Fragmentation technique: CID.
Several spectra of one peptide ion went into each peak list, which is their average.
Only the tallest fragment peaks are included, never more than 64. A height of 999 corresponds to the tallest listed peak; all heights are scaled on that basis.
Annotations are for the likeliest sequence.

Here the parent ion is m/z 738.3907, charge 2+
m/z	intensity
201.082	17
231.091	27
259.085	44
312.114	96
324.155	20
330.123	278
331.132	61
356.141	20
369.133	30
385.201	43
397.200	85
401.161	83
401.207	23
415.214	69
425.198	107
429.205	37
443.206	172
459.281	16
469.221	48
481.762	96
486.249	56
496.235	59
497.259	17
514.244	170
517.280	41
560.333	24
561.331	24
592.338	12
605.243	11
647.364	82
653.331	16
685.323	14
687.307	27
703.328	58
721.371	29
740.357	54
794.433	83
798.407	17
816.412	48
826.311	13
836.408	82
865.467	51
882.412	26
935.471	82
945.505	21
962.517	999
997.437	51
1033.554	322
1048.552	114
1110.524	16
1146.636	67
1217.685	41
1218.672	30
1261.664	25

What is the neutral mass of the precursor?
It comes to 1474.767 Da, via (m/z − 1.00728) × 2.

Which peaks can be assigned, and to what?
mz,ion
201.08,int(EA)
231.09,a(2)
312.11,b(3)-H2O
330.12,b(3)
331.13,b(3)+i
385.20,int(EALA)
415.21,a(4)
425.20,b(4)-H2O
443.21,b(4)
459.28,y(4)
481.76,y(9)²⁺
486.25,a(5)
496.24,b(5)-H2O
514.24,b(5)
517.28,y(10)²⁺
560.33,y(5)
647.36,y(6)
794.43,y(7)
865.47,y(8)
962.52,y(9)
1033.55,y(10)
1146.64,y(11)

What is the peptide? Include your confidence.
EEALAPAFSTAQLK (prob. 99%)